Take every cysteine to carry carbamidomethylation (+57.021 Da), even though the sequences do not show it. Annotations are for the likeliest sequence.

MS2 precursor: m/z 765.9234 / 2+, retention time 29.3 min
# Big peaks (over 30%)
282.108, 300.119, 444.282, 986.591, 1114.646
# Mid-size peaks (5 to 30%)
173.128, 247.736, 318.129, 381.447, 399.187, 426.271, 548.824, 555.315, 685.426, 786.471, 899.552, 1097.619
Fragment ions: 444.282 = y4, 300.119 = b3-H2O, 986.591 = y9, 1114.646 = y10, 399.187 = b4-H2O, 786.471 = y7, 899.552 = y8, 1097.619 = y10-NH3, 555.315 = y5-NH3, 318.129 = b3, 685.426 = y6, 548.824 = y10-H2O 2+, 426.271 = y4-H2O
Call: DTTVQSLTLQPTVK (prob. 99%)
PTMs: none
Explained intensity: 84%
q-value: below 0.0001
From protein: von Willebrand factor A domain-containing protein 8 (Vwa8, Q8CC88)
Species: Mus musculus
Residues the ladder does not order: D1-T3, L9-Q10, P11-K14

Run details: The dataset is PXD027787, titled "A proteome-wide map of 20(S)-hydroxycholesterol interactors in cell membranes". The sample was sourced from Mus musculus. The sample: strain: NIH3T3; material: cell lysate; extract: biotinylated 20(S)-hydroxycholesterol probe pulldown. The proteins had been digested by trypsin. Fragmentation by HCD.